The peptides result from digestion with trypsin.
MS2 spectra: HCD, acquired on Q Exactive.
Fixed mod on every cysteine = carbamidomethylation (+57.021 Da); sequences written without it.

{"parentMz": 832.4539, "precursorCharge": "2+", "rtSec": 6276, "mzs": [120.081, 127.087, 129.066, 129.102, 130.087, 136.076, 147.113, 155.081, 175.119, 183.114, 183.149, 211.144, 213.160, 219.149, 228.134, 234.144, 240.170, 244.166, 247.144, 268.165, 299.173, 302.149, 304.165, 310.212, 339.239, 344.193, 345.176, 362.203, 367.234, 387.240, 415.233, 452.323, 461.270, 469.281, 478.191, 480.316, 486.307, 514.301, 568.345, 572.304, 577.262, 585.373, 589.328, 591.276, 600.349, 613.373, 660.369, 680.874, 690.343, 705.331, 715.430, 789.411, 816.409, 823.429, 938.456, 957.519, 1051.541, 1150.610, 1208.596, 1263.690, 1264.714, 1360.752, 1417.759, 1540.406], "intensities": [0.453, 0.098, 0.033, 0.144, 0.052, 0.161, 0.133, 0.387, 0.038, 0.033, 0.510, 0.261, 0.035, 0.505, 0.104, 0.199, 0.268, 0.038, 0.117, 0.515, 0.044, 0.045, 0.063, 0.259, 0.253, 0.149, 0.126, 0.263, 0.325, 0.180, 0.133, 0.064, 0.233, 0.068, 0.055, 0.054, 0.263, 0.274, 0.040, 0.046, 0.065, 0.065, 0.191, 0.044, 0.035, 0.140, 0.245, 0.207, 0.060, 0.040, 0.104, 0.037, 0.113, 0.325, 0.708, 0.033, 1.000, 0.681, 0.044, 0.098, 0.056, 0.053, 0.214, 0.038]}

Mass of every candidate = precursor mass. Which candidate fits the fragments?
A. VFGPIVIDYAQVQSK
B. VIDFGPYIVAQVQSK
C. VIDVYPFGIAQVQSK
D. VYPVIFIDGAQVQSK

Candidate A. Match counts for b and y ions: 18 for A, 7 for B, 7 for C and 6 for D.

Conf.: confident, 99%
Fragment ions:
1051.541 y9
938.456 y8
1150.610 y10
268.165 int(GPI)
183.149 int(PI-CO)
219.149 a2
120.081 imm F
155.081 int(GP)
367.234 int(GPIV)
823.429 y7
514.301 b5
362.203 y3
486.307 a5
211.144 int(PI)
310.212 int(PIV)
660.369 y6
461.270 y4
1417.759 y13
680.874 y12^2
234.144 y2
589.328 y5
136.076 imm Y
344.193 y3-H2O
129.102 y1-H2O
613.373 b6
147.113 y1
415.233 int(FGPI)
345.176 y3-NH3
247.144 b2
228.134 int(QV)
127.087 int(GP-CO)
1263.690 y11
585.373 a6
304.165 b3
478.191 int(DYAQ)
1360.752 y12
130.087 y1-NH3
572.304 y5-NH3
302.149 int(FGP)
299.173 int(AQV)
213.160 int(IV)